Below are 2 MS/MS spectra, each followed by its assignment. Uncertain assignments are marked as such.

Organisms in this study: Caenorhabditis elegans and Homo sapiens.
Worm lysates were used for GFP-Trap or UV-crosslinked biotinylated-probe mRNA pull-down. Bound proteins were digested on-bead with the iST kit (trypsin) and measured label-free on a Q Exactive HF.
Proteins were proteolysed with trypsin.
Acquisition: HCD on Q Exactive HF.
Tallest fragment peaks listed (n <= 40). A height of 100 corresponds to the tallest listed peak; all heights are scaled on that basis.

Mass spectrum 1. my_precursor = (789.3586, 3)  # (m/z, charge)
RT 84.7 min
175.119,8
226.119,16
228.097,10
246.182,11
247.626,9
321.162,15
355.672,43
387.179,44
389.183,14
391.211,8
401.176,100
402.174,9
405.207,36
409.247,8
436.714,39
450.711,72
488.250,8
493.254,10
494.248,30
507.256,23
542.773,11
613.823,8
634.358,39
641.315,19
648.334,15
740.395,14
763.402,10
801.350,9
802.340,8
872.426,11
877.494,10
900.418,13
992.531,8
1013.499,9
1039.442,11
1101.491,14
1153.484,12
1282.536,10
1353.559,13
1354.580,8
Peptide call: REAHFC[+57.0215]VLAEN[+0.9840]C[+57.0215]DEPQYVK
Estimated confidence: 0.80
Alternative assignments: none of these, probability 0.20
Explained peaks: 401.176 (b6++), 450.711 (b7++), 634.358 (y5+), 494.248 (b4+), 507.256 (b8++), 641.315 (b5+), 226.119 (PQ internal), 321.162 (b5++), 1101.491 (b18-H2O++), 389.183 (PQY internal), 900.418 (b7+), 1353.559 (y11+), 1153.484 (y9+), 872.426 (a7+), 246.182 (y2+), 542.773 (b9++), 763.402 (y6+), 1282.536 (y10+), 1013.499 (b8+), 247.626 (b4++), 801.350 (b6+), 802.340 (b13++), 409.247 (y3+), 488.250 (PQYV internal)

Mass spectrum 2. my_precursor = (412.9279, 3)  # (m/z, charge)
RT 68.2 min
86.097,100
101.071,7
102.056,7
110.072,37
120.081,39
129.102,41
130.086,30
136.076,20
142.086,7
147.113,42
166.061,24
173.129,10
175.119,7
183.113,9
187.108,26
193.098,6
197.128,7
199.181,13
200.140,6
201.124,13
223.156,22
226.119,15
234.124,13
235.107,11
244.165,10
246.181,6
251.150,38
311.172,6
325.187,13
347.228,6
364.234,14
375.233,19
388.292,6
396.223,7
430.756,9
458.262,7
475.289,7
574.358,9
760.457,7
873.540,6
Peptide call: IHILK[+58.0055]VQTVK
Estimated confidence: 0.75
Alternative assignments: none of these, probability 0.25
Explained peaks: 86.097 (imm. L/I), 147.113 (y1+), 129.102 (y1-H2O+), 251.150 (b2+), 110.072 (imm. H), 130.086 (y1-NH3+), 223.156 (a2+), 375.233 (y9+++), 364.234 (b3+), 201.124 (TV internal), 173.129 (TV-CO internal), 183.113 (TV-H2O internal), 574.358 (y5+), 101.071 (imm. Q), 760.457 (y6+), 475.289 (y4+), 458.262 (y4-NH3+), 347.228 (y3+), 246.181 (y2+), 873.540 (y7+)